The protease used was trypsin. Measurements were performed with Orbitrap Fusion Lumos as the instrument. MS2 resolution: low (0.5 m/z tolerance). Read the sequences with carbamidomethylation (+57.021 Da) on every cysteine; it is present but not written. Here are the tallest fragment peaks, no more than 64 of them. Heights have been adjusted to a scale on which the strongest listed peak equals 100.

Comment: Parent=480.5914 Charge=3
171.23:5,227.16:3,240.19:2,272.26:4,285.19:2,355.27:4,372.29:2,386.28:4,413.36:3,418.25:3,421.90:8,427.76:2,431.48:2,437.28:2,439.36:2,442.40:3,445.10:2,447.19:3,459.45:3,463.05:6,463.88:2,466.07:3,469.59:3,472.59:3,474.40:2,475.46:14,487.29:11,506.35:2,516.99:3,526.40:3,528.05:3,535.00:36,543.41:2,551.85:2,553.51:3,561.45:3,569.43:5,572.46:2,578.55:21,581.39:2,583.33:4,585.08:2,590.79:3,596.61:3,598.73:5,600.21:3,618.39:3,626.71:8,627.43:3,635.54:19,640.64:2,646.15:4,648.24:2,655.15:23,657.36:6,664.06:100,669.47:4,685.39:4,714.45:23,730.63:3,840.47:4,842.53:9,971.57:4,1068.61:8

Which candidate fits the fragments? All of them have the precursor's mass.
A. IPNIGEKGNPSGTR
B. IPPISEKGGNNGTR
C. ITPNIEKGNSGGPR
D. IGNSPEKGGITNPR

Best fit: D
Ion types: b and y; matched: 2 for A, 4 for B, 5 for C and 22 for D.

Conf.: 0.99
Peaks accounted for: y_2 272.26 | y_3 386.28 | y_4 487.29 | y_6 657.36 | y_7 714.45 | y_8 842.53 | y_8++ 421.90 | y_9 971.57 | y_10 1068.61 | y_10++ 535.00 | y_11++ 578.55 | y_12++ 635.54 | y_13++ 664.06 | b_2 171.23 | b_3 285.19 | b_4 372.29 | b_9 840.47 | y_5-NH3 583.33 | y_13-H2O++ 655.15